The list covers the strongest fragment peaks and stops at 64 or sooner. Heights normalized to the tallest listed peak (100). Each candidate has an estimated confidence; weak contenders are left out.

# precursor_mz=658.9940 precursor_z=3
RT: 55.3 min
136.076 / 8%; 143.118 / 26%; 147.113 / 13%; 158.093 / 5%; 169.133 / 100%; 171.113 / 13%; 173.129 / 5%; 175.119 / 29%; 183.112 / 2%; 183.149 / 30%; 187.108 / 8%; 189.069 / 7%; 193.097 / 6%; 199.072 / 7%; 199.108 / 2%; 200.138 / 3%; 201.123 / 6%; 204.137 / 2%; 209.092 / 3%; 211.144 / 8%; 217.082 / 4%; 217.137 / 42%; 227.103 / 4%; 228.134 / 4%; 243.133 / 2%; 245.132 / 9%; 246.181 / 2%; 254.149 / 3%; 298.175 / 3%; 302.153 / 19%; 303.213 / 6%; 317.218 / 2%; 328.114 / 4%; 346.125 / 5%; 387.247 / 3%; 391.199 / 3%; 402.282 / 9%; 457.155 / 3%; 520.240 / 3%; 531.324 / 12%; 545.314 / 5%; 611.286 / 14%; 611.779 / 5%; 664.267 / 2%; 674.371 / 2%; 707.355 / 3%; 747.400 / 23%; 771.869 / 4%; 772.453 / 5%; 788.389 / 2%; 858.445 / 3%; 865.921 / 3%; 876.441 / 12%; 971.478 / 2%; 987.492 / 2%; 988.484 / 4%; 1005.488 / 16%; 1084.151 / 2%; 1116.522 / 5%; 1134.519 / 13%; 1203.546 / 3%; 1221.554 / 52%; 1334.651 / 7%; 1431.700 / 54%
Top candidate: IMGIEPISEEESEEVKR
Conf.: 0.99
PTMs: none; Molecular formula: C83H139N21O32S; Monoisotopic mass: 1973.9616 Da; Precursor mass error: -0.7 ppm; Protein: Chorismate synthase (aroC, A0A0B6AI76); Residues: 87-103; Species: Priestia megaterium; Neutral mass: 1973.960 Da
Annotated peaks: internal-GI-CO at 143.118, y1-NH3+ at 158.093, internal-GI at 171.113, internal-IS-CO at 173.129, y1+ at 175.119, internal-IS-H2O at 183.112, internal-PI-CO at 183.149, internal-MG at 189.069, internal-SE-H2O at 199.072, internal-EP-CO at 199.108, internal-IS at 201.123, internal-EP-H2O at 209.092, internal-PI at 211.144, internal-SE at 217.082, a2+ at 217.137, internal-EP at 227.103, internal-IE at 243.133, b2+ at 245.132, internal-PIS at 298.175, b3+ at 302.153, y2+ at 303.213, internal-SEE-H2O at 328.114, internal-SEE at 346.125, y3+ at 402.282, y4+ at 531.324, y10++ at 611.286, y12-H2O++ at 707.355, y6+ at 747.400, y13-H2O++ at 771.869, y7-H2O+ at 858.445, y15++ at 865.921, y7+ at 876.441, y8-H2O+ at 987.492, y8+ at 1005.488, y9-H2O+ at 1116.522, y9+ at 1134.519, y10-H2O+ at 1203.546, y10+ at 1221.554, y11+ at 1334.651, y12+ at 1431.700

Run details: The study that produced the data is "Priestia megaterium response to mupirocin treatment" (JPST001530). The material is from Priestia megaterium NBRC 15308 = ATCC 14581. Recorded for this sample: strain: NBRC 15308 (ATCC 14581). Digestion was done with trypsin. MS instrument: Q Exactive.